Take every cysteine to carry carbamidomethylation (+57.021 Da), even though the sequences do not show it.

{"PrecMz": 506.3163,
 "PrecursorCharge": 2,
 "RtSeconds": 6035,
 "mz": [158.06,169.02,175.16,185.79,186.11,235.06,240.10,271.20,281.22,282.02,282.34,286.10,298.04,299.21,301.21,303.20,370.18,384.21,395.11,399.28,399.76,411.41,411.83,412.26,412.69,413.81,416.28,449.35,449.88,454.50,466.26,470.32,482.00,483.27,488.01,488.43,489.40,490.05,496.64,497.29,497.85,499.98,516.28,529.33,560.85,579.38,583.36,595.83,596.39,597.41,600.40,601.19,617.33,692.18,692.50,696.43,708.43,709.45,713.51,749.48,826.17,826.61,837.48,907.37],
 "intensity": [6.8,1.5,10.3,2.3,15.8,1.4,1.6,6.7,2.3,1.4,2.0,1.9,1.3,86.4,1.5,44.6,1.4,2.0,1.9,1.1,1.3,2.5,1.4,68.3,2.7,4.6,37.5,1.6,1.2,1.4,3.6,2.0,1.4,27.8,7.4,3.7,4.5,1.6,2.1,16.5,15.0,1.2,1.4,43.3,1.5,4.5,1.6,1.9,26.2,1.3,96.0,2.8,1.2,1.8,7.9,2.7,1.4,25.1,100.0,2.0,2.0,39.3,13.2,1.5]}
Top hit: NALLALLQR
Certainty: 0.99
Modified residues: none
Chemical formula: C45H82N14O12
Calculated monoisotopic mass: 1010.6237 Da
Mass error: -5.5 ppm
Stretches of unproven order: N1-A2
Peak labels: 175.16 -> y1, 186.11 -> b2, 271.20 -> a3, 281.22 -> b3-H2O, 299.21 -> b3, 303.20 -> y2, 412.26 -> b4, 413.81 -> y7^2, 416.28 -> y3, 466.26 -> b5-NH3, 483.27 -> b5, 497.29 -> prec-H2O^2, 529.33 -> y4, 579.38 -> b6-NH3, 596.39 -> b6, 597.41 -> b6 13C, 600.40 -> y5, 692.50 -> b7-NH3, 696.43 -> y6-NH3, 709.45 -> b7, 713.51 -> y6, 826.61 -> y7, 837.48 -> b8

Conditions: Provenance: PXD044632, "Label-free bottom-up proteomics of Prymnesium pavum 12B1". Species sampled: Prymnesium parvum. Conditions of this sample: strain: 12B1; material: lyophilized cell pellet; extract: tryptic peptides (urea/SDS lysate). Digestion protease: trypsin. Spectra were recorded on Orbitrap Fusion using CID fragmentation. MS2 resolution: low (0.5 m/z tolerance).